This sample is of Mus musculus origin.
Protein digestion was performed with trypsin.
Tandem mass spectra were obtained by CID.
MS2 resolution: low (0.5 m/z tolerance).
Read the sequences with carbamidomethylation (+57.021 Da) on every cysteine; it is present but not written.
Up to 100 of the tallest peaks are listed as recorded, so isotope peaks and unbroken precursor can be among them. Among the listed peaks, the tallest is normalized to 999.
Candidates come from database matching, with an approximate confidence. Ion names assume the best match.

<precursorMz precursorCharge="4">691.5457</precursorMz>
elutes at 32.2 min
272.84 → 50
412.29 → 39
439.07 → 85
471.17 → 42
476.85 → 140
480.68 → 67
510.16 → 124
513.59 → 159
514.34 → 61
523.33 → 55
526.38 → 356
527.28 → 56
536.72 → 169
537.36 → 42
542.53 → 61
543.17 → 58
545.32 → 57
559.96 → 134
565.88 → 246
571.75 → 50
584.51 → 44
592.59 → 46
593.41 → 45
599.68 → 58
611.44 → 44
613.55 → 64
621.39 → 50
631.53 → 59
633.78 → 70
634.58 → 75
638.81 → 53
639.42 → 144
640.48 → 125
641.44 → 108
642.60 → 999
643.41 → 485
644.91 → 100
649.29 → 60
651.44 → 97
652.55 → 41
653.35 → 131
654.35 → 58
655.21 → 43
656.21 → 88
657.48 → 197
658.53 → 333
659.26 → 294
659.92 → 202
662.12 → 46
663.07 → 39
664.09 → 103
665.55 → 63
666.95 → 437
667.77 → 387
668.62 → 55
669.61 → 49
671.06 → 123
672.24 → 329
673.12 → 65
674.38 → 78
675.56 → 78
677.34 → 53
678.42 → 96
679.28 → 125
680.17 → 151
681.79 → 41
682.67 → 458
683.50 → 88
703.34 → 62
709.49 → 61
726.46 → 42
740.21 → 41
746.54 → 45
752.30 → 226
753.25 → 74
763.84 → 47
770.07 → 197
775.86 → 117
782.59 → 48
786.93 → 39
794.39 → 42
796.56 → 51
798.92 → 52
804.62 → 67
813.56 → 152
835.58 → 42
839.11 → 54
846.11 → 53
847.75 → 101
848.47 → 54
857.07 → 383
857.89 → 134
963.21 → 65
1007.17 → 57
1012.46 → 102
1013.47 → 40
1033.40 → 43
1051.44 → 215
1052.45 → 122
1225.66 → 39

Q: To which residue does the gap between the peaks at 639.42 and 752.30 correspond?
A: The separation is 112.88, consistent with leucine or isoleucine (L/I) at residue mass 113.08.

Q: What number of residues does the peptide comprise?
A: It contains 26 residues.

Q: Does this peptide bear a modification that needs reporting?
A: Yes, namely phosphorylation on S24.

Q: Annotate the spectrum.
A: 439.07 = y(3), 510.16 = y(4), 639.42 = y(5), 752.30 = y(6), 1051.44 = y(9), 526.38 = y(9) 2+, 1225.66 = y(11), 657.48 = b(13) 2+, 770.07 = b(15) 2+, 813.56 = b(16) 2+, 857.07 = b(17) 2+, 642.60 = b(19) 3+, 775.86 = b(23) 3+, 412.29 = y(4)-H3PO4, 1033.40 = y(9)-H2O, 678.42 = a(7), 666.95 = precursor-H3PO4 4+, 753.25 = y(6) iso1, 1052.45 = y(9) iso1

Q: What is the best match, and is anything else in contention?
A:
1. APHSPESPGHSDNPQSSPDSLEAS[Phospho]PR (99%)

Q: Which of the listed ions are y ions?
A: y3, y4, y5, y6, y9 and y11.